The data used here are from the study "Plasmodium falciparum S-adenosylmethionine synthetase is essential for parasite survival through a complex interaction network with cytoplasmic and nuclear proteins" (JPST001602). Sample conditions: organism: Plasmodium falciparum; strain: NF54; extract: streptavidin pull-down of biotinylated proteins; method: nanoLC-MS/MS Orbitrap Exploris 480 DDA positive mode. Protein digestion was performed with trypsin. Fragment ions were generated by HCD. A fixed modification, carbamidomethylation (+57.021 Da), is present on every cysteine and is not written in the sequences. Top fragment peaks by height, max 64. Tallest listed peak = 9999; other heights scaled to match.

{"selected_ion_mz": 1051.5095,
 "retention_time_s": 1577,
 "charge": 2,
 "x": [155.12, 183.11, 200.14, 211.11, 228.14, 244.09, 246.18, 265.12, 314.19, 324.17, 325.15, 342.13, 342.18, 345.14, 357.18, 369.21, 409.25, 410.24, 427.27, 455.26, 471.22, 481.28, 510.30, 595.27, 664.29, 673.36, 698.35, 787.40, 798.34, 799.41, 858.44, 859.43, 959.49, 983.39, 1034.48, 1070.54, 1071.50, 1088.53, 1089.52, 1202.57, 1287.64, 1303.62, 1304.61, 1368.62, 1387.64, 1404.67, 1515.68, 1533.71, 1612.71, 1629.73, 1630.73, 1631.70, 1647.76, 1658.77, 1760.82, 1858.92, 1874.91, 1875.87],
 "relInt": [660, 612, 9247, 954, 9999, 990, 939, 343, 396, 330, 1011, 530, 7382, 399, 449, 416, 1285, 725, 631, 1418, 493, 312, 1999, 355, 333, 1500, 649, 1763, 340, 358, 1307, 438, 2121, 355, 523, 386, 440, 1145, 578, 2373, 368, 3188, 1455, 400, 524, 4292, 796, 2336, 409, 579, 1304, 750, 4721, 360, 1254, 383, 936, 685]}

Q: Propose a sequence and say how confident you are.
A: NININETTNETANYTYVK
Est. probability: 99%
Alternatives: n/a

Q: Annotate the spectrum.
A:
200.14	a2
211.11	b2-NH3
228.14	b2
244.09	internal NE
246.18	y2
265.12	internal YT
314.19	a3
324.17	b3-H2O
325.15	b3-NH3
342.18	b3
345.14	internal NET
357.18	internal INE
409.25	y3
427.27	a4
455.26	b4
471.22	internal NINE
510.30	y4
673.36	y5
698.35	b6
787.40	y6
858.44	y7
959.49	y8
1071.50	y9-NH3
1088.53	y9
1202.57	y10
1303.62	y11
1387.64	y12-NH3
1404.67	y12
1533.71	y13
1629.73	y14-H2O
1630.73	y14-NH3
1647.76	y14
1760.82	y15

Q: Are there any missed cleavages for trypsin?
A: None present.

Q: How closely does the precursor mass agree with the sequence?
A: +3.8 ppm, based on a calculated m/z of 1051.5055.

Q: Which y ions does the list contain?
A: y2, y3, y4, y5, y6, y7, y8, y9, y10, y11, y12, y13, y14 and y15.

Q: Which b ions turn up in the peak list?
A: b2, b3, b4 and b6.